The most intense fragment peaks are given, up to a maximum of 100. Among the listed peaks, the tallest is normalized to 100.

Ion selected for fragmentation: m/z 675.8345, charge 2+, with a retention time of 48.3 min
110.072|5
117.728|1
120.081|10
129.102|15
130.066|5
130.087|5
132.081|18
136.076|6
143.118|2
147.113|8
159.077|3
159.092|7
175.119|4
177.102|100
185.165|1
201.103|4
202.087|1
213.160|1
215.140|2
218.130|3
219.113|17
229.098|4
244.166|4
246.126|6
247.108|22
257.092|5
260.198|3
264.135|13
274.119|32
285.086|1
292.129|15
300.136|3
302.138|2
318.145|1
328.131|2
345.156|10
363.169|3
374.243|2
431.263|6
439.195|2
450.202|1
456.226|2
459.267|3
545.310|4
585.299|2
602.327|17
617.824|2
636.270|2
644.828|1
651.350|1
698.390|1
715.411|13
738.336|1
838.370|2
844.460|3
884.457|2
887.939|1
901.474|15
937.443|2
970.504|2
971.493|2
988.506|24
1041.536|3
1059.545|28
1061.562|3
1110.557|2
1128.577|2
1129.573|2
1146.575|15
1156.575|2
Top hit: [Carbamidomethyl]-FSASGELGNGNIK
Certainty: likely, 80%
Precursor neutral mass: 1349.654 Da
Ions assigned: 120.08 imm. F; 129.10 y1-H2O+; 130.09 y1-NH3+; 147.11 y1+; 159.08 int. SA; 177.10 a1+; 260.20 y2+; 264.14 a2+; 274.12 b2-H2O+; 292.13 b2+; 345.16 b3-H2O+; 363.17 b3+; 374.24 y3+; 431.26 y4+; 450.20 b4+; 545.31 y5+; 585.30 y6-NH3+; 602.33 y6+; 636.27 b6+; 698.39 y7-NH3+; 715.41 y7+; 844.46 y8+; 884.46 y9-NH3+; 901.47 y9+; 970.50 y10-H2O+; 971.49 y10-NH3+; 988.51 y10+; 1041.54 y11-H2O+; 1059.55 y11+; 1128.58 y12-H2O+; 1129.57 y12-H2O+ M+1; 1146.58 y12+

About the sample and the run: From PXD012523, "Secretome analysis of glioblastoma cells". Origin (species): Homo sapiens. Recorded for this sample: strain: LN308 glioblastoma cell line; material: conditioned medium (secretome); medium: serum-free DMEM; extract: ethanol-precipitated proteins, tryptic digest. Digestion: trypsin. Precursors were fragmented using HCD; instrument: Q Exactive.